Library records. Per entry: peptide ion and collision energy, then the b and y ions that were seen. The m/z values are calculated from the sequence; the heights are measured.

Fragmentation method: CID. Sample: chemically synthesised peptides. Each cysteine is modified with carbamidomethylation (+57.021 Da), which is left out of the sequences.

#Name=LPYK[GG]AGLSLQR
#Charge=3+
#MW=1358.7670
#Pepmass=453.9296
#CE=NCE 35
#MZ	rel. int.	annotation
175.119	30	y1
208.634	30	y3^2
211.144	60	b2
252.150	160	y4^2
303.178	320	y2
308.676	100	b4^2
337.203	20	y6^2
344.195	140	b5^2
372.706	160	b6^2
374.207	70	b3
416.262	999	y3
429.248	819	b7^2
472.764	120	b8^2
493.791	30	y8^2
503.294	999	y4
529.306	70	b9^2
575.322	260	y9^2
593.335	20	b10^2
616.345	150	b4
623.849	719	y10^2
673.399	100	y6
687.382	100	b5
744.436	120	y7
857.488	90	b7
944.520	20	b8

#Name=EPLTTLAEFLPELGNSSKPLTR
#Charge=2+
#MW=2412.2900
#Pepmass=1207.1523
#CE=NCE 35
#MZ	rel. int.	annotation
486.303	90	y4
614.398	20	y5
655.366	20	b6
701.430	20	y6
726.403	30	b7
788.462	30	y7
855.446	50	b8
879.973	10	y16^2
902.505	30	y8
936.515	10	y17^2
959.527	130	y9
987.039	30	y18^2
1002.514	70	b9
1037.563	50	y19^2
1072.611	130	y10
1094.105	40	y20^2
1115.598	150	b10
1142.631	130	y21^2
1298.706	999	y12
1341.694	20	b12
1411.790	210	y13
1454.778	20	b13
1558.859	190	y14
1687.901	110	y15
1758.938	110	y16
1872.023	30	y17
1928.001	30	b18
1973.070	20	y18

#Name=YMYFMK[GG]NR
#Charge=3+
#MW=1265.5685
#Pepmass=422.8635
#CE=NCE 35
#MZ	rel. int.	annotation
175.119	50	y1
266.154	120	y3^2
289.162	210	y2
295.111	220	b2
331.674	160	y4^2
405.208	330	y5^2
458.174	110	b3
486.740	999	y6^2
489.714	90	b6^2
531.300	220	y3
546.736	10	b7^2
552.260	300	y7^2
605.243	130	b4
662.340	160	y4
736.283	40	b5
809.409	20	y5

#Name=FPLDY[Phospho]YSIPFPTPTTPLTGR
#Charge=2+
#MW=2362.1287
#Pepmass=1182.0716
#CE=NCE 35
#MZ	rel. int.	annotation
473.239	20	b4
543.325	40	y5
644.373	10	y6
716.269	20	b5
824.441	10	y15^2
842.473	150	y8
879.332	40	b6
966.365	30	b7
1040.573	200	y10
1079.448	230	b8
1284.695	999	y12
1323.570	40	b10
1397.779	50	y13
1420.622	10	b11
1484.811	50	y14
1521.670	20	b12
1647.874	20	y15

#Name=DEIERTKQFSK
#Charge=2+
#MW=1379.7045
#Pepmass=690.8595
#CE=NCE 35
#MZ	rel. int.	annotation
234.145	108	y2
245.077	169	b2
358.161	77	b3
369.711	15	y6^2
381.213	230	y3
447.761	123	y7^2
487.203	108	b4
500.757	138	b8^2
509.272	184	y4
512.283	92	y8^2
568.825	707	y9^2
574.291	200	b9^2
617.807	353	b10^2
633.346	999	y10^2
637.367	630	y5
643.305	246	b5
738.414	123	y6
744.352	169	b6
872.447	630	b7
894.516	184	y7
1000.506	338	b8
1023.558	92	y8
1136.642	46	y9
1147.574	353	b9
1234.606	77	b10